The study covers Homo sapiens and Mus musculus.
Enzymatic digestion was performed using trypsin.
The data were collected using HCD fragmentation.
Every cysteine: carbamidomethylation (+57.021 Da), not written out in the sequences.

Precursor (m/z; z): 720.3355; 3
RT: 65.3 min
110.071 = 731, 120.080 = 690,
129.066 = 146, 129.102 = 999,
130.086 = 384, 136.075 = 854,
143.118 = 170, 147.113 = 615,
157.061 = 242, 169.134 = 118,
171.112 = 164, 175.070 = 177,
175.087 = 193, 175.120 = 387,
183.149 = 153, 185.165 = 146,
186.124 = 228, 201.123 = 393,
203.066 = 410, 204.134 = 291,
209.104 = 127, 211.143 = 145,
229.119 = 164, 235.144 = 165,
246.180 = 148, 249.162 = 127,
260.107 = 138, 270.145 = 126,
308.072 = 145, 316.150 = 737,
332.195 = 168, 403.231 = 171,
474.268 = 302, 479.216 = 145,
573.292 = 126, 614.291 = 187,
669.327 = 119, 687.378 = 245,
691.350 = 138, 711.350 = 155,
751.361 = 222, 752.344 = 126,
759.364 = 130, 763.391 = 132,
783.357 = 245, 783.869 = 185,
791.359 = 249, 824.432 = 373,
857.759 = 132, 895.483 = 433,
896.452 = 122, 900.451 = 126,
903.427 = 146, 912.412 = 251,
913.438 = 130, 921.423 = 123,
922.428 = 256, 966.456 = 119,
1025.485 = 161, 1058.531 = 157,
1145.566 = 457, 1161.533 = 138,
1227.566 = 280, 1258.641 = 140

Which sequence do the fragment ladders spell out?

Charge 3+ and m/z 720.3355 put the neutral mass of the precursor at 2157.985 Da.

Take water plus a proton (19.018) as the start and read the y series from the C-terminus:
y1 147.113: +128.095 = K
y2 204.134: +57.021 = G
y3 332.195: +128.061 = Q
y4 403.231: +71.036 = A
y5 474.268: +71.037 = A
y7 687.378: +213.110 = a gap that fits G + R, or N + V (order open)
y8 824.432: +137.054 = H
y9 895.483: +71.051 = A
y10 1058.531: +163.048 = Y
y11 1145.566: +87.035 = S
y12 1258.641: +113.075 = L/I
Delta mass, final y ion to intact peptide (MH+): 900.35 = a gap, not read here

b series (read from the N-terminus; start 1.007, a proton):
b2 203.066: +202.059 = a gap that fits A + M, or D + S (order open)
b3 316.150: +113.084 = L/I
b4 479.216: +163.066 = Y

Between the cleavages of b 479.216 and y 1258.641, by the precursor mass: 422.14 = a gap, not read here

Putting the steps together: [gap 202.059]LY[gap 422.14]LSYAH[gap 213.110]AAQGK. This is not a full sequence. Any L could be I.

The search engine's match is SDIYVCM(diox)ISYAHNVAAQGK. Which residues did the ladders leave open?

202.059 Da is SD, whose residues add up to 202.059.
422.14 Da is VC(cam)M(diox), whose residues add up to 422.129.
213.110 Da is NV, whose residues add up to 213.111.
Total: 2157.982 Da calculated, 2157.985 Da from the precursor.

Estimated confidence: fairly high
Assigned peaks: 110.071 -> immonium H | 129.102 -> y1-H2O | 130.086 -> y1-NH3 | 136.075 -> immonium Y | 143.118 -> int. VA-CO | 147.113 -> y1 | 171.112 -> int. VA | 175.070 -> a2 | 186.124 -> y2-H2O | 201.123 -> int. IS | 203.066 -> b2 | 204.134 -> y2 | 209.104 -> int. AH | 229.119 -> int. DI | 260.107 -> int. VC | 316.150 -> b3 | 332.195 -> y3 | 403.231 -> y4 | 474.268 -> y5 | 479.216 -> b4 | 573.292 -> y11^2 | 687.378 -> y7 | 711.350 -> y13^2 | 791.359 -> y14^2 | 824.432 -> y8 | 895.483 -> y9 | 913.438 -> y16-H2O^2 | 922.428 -> y16^2 | 1058.531 -> y10 | 1145.566 -> y11 | 1258.641 -> y12